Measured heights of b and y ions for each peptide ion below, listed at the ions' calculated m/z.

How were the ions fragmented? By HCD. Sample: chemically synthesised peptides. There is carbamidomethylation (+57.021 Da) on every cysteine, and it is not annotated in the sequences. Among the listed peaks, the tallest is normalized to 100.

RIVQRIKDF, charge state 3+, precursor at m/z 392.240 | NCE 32
166.09:45 "y1"
270.19:22 "b2"
281.11:12 "y2"
327.21:48 "b5(2+)"
369.26:16 "b3"
383.76:14 "b6(2+)"
409.21:5 "y3"
447.80:100 "b7(2+)"
453.26:2 "y7(2+)"
505.32:88 "b8(2+)"
509.81:1 "y8(2+)"
522.29:2 "y4"
678.39:2 "y5"
766.50:2 "b6"
806.45:4 "y6"
905.52:3 "y7"
1018.60:1 "y8"

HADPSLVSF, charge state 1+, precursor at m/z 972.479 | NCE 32
209.10:46 "b2"
253.12:6 "y2"
324.13:100 "b3"
421.18:5 "b4"
508.22:17 "b5"
621.30:43 "b6"
649.36:20 "y6"
720.37:44 "b7"
764.38:3 "y7"
807.40:8 "b8"

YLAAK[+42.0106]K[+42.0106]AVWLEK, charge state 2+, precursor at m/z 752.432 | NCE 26
147.11:22 "y1"
276.16:28 "y2"
277.15:77 "b2"
348.19:38 "b3"
389.24:38 "y3"
419.23:10 "b4"
543.32:35 "y8(2+)"
575.32:70 "y4"
578.84:23 "y9(2+)"
589.33:16 "b5"
614.36:53 "y10(2+)"
614.86:15 "b10(2+)"
670.90:6 "y11(2+)"
674.39:27 "y5"
745.42:52 "y6"
759.44:13 "b6"
830.48:12 "b7"
915.53:69 "y7"
929.55:23 "b8"
1085.64:49 "y8"
1115.62:11 "b9"
1156.67:63 "y9"
1227.71:100 "y10"
1228.71:29 "b10"
1357.75:4 "b11"

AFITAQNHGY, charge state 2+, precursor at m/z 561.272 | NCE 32
219.11:79 "b2"
332.20:10 "b3"
376.16:23 "y3"
395.68:3 "y7(2+)"
433.24:5 "b4"
452.22:5 "y8(2+)"
490.20:15 "y4"
618.26:11 "y5"
689.30:46 "y6"
790.35:100 "y7"
903.43:46 "y8"
1050.50:1 "y9"